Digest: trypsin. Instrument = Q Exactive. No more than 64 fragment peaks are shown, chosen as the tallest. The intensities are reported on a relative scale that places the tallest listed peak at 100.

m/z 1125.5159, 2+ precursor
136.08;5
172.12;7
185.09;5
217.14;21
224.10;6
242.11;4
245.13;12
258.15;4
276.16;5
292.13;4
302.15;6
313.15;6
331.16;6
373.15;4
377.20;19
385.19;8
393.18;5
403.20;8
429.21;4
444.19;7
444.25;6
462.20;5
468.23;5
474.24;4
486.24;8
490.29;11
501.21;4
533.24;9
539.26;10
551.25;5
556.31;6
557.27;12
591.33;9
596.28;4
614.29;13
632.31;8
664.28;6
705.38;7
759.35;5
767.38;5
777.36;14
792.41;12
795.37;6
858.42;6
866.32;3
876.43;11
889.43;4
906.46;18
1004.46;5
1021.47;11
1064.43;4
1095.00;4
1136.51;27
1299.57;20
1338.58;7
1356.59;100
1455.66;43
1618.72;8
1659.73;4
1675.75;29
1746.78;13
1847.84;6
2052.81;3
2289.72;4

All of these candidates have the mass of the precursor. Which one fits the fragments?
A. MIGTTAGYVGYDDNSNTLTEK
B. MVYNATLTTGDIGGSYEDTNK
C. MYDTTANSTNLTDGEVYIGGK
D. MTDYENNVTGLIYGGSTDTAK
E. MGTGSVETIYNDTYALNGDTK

Answer: A (MIGTTAGYVGYDDNSNTLTEK). The number of matched b and y ions is 21 for A, 1 for B, 0 for C, 0 for D and 2 for E.

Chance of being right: 99%
Annotation: y2 276.16 | y3 377.20 | y4 490.29 | y5 591.33 | y6 705.38 | y7 792.41 | y8 906.46 | y9 1021.47 | y10 1136.51 | y11 1299.57 | y12 1356.59 | y13 1455.66 | y14 1618.72 | y15 1675.75 | y16 1746.78 | y17 1847.84 | b2 245.13 | b3 302.15 | b4 403.20 | b7 632.31 | b8 795.37 | y2-H2O 258.15 | y8-NH3 889.43 | y9-NH3 1004.46 | y12-H2O 1338.58 | b4-H2O 385.19 | b5-H2O 486.24 | b6-H2O 557.27 | b7-H2O 614.29 | b8-H2O 777.36 | b9-H2O 876.43 | a2 217.14 | a8 767.38 | int. AGY 292.13 | int. GTTA 331.16 | int. TAGY 393.18 | imm. Y 136.08